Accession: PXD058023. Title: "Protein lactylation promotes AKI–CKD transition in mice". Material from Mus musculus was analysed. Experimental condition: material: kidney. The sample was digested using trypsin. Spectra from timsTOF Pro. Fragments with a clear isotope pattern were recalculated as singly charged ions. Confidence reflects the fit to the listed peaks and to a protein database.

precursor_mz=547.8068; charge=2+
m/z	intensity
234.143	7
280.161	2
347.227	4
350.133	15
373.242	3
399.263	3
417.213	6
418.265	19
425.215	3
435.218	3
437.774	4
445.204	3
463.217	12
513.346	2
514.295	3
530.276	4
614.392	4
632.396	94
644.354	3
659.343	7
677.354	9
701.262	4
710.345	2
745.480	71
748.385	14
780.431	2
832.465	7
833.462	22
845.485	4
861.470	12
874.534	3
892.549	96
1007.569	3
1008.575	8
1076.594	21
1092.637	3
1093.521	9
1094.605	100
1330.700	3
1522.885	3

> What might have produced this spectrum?
SDFLK(hib)ALSK
Confidence in the match: 0.90
Other possibilities: n/a

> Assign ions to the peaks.
parent 1094.605
y7 892.549
y5 632.396
y6 745.480
y4 418.265
b3 350.133
b6 748.385
b7 861.470
b4 463.217
b5 677.354
y2 234.143
b5-H2O 659.343
y3 347.227
y5-H2O 614.392
y7-H2O 2+ 437.774
y8 1007.569
y6 2+ 373.242
b4-H2O 445.204
y7-H2O 874.534

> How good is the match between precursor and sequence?
The calculated m/z comes out at 547.8082, for an error of -2.6 ppm.

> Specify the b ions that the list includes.
b3, b4, b5, b6 and b7.

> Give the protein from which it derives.
Glycolipid transfer protein (Gltp, Q9JL62), residues 159 to 167.